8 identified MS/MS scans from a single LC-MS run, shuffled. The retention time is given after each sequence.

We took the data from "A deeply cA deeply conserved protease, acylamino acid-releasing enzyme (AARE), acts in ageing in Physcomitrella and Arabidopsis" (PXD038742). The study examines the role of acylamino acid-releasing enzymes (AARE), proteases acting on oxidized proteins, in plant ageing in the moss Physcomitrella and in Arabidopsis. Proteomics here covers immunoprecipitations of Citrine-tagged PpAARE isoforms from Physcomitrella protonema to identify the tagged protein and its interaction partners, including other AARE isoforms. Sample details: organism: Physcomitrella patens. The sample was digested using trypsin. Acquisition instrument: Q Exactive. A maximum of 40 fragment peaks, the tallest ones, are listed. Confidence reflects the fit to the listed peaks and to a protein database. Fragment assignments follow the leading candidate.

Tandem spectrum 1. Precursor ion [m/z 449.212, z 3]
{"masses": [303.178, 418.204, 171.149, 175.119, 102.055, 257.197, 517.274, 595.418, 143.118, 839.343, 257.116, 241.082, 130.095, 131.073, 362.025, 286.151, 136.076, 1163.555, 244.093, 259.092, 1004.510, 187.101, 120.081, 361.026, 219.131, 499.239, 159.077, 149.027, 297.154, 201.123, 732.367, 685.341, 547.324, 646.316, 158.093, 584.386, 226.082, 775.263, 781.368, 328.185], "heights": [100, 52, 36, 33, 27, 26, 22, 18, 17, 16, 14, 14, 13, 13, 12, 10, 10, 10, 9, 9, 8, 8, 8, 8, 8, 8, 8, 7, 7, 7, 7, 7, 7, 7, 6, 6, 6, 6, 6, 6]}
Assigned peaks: 175.119 (y1+ +R), 303.178 (y2+ +Q), 418.204 (y3+ +D), 517.274 (y4+ +V), 646.316 (y5+ +E), 328.185 (b3+ +VVE), 158.093 (y1-NH3+), 286.151 (y2-NH3+), 171.149 (a2+), 226.082 (int EN-H2O), 241.082 (int EE-H2O), 244.093 (int EN), 259.092 (int EE), 102.055 (immonium E)
Peptide: VVEEENEVDQR
Probability: 0.99
Eluted at 26.1 min

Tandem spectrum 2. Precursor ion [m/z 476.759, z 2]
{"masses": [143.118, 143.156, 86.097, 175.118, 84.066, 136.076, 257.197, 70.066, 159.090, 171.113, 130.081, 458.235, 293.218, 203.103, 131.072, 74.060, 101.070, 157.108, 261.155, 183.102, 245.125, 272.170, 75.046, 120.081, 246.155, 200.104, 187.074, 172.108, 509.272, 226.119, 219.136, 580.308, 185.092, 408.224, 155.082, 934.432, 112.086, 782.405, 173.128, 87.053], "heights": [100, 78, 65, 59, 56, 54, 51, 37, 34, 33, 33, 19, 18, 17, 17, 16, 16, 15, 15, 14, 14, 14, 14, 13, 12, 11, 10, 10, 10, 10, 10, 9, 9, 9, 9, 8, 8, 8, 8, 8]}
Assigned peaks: 261.155 (y2+ +NK), 408.224 (y3+ +F), 509.272 (y4+ +T), 580.308 (y5+ +A), 782.405 (y7+ +TT), 171.113 (b2+ +AV), 143.118 (a2+), 74.060 (immonium T), 120.081 (immonium F)
Peptide: AVTTATFNK
Probability: 0.99
Eluted at 27.9 min

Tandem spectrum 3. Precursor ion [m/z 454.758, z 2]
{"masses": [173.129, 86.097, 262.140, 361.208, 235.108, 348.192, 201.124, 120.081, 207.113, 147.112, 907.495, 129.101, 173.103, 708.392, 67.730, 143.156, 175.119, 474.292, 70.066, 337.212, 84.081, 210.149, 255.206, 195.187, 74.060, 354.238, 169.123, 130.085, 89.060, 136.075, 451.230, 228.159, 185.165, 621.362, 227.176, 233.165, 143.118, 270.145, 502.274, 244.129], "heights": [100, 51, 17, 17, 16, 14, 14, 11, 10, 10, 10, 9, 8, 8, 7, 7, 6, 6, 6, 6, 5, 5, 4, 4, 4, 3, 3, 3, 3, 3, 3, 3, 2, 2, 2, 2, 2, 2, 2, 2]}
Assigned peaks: 147.112 (y1+ +K), 262.140 (y2+ +D), 361.208 (y3+ +V), 474.292 (y4+ +I), 621.362 (y5+ +F), 708.392 (y6+ +S), 201.124 (b2+ +SL), 129.101 (y1-H2O+), 130.085 (y1-NH3+), 244.129 (y2-H2O+), 270.145 (b3-H2O+), 173.129 (a2+), 207.113 (int SF-CO), 235.108 (int SF), 348.192 (int LSF), 84.081 (immonium K-NH3), 86.097 (immonium L/I), 120.081 (immonium F)
Peptide: SLSFIVDK
Probability: 0.99
Eluted at 37.2 min

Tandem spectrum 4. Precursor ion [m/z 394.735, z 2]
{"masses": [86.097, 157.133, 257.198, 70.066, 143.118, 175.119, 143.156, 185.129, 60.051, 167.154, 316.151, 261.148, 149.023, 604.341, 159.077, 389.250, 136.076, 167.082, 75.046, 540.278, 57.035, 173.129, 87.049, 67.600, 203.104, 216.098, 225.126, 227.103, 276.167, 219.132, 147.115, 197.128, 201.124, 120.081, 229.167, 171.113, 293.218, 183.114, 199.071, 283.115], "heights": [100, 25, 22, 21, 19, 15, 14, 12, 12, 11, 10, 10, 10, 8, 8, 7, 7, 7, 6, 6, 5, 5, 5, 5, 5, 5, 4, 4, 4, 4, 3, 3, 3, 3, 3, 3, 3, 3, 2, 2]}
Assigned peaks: 175.119 (y1+ +R), 276.167 (y2+ +T), 389.250 (y3+ +I), 604.341 (y5+ +SQ), 185.129 (b2+ +LA), 157.133 (a2+), 159.077 (int AS), 216.098 (int SQ), 86.097 (immonium L/I)
Peptide: LASQITR
Probability: 0.95
Eluted at 25.9 min

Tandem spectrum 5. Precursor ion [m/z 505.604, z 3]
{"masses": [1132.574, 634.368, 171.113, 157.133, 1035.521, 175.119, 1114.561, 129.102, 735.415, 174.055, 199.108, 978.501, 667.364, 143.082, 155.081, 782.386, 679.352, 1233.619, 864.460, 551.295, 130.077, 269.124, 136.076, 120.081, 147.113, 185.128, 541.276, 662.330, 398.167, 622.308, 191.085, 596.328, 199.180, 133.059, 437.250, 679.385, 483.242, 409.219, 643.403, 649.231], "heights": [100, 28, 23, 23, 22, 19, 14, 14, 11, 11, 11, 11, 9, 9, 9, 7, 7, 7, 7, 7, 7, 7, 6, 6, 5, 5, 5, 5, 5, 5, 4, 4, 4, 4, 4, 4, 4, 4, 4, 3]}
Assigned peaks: 175.119 (y1+ +R), 409.219 (y3+ +AY), 634.368 (y5+ +PK), 735.415 (y6+ +T), 864.460 (y7+ +E), 1035.521 (y9+ +GN), 1132.574 (y10+ +P), 1233.619 (y11+ +T), 185.128 (b2+ +AL), 1114.561 (y10-H2O+), 662.330 (b13-NH3++), 157.133 (a2+), 155.081 (int PG), 171.113 (int PT-CO), 199.108 (int PT), 269.124 (int PGN), 398.167 (int PGNE), 136.076 (immonium Y)
Peptide: ALPTPGNETPKAYR
Probability: 0.99
Eluted at 30.6 min

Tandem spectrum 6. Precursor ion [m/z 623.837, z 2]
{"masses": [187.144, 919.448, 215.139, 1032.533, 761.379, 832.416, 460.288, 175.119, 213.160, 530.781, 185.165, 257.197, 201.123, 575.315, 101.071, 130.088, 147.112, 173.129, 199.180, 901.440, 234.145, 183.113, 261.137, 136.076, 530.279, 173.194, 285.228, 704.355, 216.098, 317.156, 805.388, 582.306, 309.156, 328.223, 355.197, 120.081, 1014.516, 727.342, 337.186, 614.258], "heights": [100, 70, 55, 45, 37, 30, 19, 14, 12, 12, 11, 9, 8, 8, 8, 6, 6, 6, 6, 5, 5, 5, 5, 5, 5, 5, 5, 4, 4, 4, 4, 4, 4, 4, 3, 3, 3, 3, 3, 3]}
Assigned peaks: 175.119 (y1+ +R), 460.288 (y4+ +ATI), 575.315 (y5+ +D), 704.355 (y6+ +E), 761.379 (y7+ +G), 832.416 (y8+ +A), 919.448 (y9+ +S), 1032.533 (y10+ +I), 215.139 (b2+ +TI), 328.223 (b3+ +I), 901.440 (y9-H2O+), 1014.516 (y10-H2O+), 187.144 (a2+), 173.129 (int IS-CO), 183.113 (int IS-H2O), 201.123 (int IS), 216.098 (int SAG)
Peptide: TIISAGEDATIR
Probability: 0.99
Eluted at 33.5 min

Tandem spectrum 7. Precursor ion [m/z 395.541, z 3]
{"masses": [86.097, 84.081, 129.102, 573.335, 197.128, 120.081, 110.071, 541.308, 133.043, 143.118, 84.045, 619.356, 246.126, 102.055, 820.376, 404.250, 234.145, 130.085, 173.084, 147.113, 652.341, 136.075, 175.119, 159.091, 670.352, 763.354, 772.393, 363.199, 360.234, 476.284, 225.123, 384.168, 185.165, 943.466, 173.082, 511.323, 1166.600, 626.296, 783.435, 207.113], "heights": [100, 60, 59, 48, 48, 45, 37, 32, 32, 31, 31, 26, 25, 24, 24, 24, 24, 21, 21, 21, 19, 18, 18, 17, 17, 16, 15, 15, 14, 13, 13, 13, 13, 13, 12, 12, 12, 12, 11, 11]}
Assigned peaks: 147.113 (y1+ +K), 234.145 (y2+ +S), 404.250 (y4+ +GI), 541.308 (y5+ +H), 670.352 (y6+ +E), 783.435 (y7+ +L), 943.466 (y8+ +C[Carbamidomethyl]), 129.102 (y1-H2O+), 130.085 (y1-NH3+), 652.341 (y6-H2O+), 225.123 (b2-NH3+), 384.168 (b3-H2O+), 626.296 (b5-H2O+), 763.354 (b6-H2O+), 820.376 (b7-H2O+), 84.045 (immonium E-H2O), 84.081 (immonium K-NH3), 86.097 (immonium L/I), 102.055 (immonium E), 110.071 (immonium H), 133.043 (immonium C(cam))
Peptide: QLC[Carbamidomethyl]LEHGISK
Probability: 0.99
Eluted at 30.5 min

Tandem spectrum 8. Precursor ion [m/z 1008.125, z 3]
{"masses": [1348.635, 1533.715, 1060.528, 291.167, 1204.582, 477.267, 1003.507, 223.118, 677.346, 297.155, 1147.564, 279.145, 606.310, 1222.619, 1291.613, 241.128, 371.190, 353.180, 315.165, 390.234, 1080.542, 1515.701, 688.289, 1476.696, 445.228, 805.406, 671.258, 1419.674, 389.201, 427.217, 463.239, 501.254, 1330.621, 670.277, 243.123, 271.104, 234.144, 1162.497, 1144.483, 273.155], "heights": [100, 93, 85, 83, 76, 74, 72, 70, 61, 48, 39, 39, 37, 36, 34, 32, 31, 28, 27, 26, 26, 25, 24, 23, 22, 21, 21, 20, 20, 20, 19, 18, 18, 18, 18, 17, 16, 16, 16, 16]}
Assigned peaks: 234.144 (y2+ +KS), 291.167 (y3+ +G), 390.234 (y4+ +V), 477.267 (y5+ +S), 606.310 (y6+ +E), 677.346 (y7+ +A), 805.406 (y8+ +Q), 1003.507 (y10+ +PT), 1060.528 (y11+ +G), 1147.564 (y12+ +S), 1204.582 (y13+ +G), 1291.613 (y14+ +S), 1348.635 (y15+ +G), 1419.674 (y16+ +A), 1476.696 (y17+ +G), 1533.715 (y18+ +G), 688.289 (b8+), 1162.497 (b14+), 273.155 (y3-H2O+), 1330.621 (y15-H2O+), 1515.701 (y18-H2O+), 271.104 (b3-H2O+), 670.277 (b8-H2O+), 671.258 (b8-NH3+), 1144.483 (b14-H2O+)
Peptide: SNSEGGGVSSGSGVNGGVGGAGSGSGPTQAESVGKS
Probability: 0.99
Eluted at 29.6 min